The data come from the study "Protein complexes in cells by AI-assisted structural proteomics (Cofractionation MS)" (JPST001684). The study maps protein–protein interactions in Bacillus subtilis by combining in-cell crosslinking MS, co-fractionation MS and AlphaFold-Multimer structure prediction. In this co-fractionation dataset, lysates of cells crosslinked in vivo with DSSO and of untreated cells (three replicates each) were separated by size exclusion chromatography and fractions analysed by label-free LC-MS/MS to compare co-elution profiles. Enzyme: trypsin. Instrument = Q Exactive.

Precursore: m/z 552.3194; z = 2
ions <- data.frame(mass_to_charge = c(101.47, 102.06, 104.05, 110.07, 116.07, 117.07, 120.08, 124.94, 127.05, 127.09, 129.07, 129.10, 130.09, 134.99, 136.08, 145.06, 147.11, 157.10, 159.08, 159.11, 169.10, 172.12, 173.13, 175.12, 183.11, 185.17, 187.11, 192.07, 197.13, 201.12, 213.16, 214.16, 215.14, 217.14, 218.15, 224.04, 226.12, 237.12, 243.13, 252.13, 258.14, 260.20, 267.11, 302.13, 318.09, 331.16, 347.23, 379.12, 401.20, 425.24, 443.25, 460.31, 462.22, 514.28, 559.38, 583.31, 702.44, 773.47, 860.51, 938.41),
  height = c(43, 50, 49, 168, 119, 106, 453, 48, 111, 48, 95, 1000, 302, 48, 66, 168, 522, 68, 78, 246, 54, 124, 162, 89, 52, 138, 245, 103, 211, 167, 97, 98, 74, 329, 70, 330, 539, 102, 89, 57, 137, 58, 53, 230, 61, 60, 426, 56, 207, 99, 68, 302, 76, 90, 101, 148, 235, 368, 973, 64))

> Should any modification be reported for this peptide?
Yes. What should be reported: methylation on E6.

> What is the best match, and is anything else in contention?
GSVSAE(me)VISLK
P(correct): 0.90

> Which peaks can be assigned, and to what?
147.11 = y1; 260.20 = y2; 347.23 = y3; 460.31 = y4; 559.38 = y5; 702.44 = y6; 773.47 = y7; 860.51 = y8; 145.06 = b2; 331.16 = b4; 129.10 = y1-H2O; 130.09 = y1-NH3; 127.05 = b2-H2O; 226.12 = b3-H2O; 117.07 = a2; 258.14 = int(VSA); 302.13 = int(SAE(me)); 401.20 = int(VSAE(me)); 443.25 = int(E(me)VIS)

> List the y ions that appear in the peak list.
y1, y2, y3, y4, y5, y6, y7 and y8.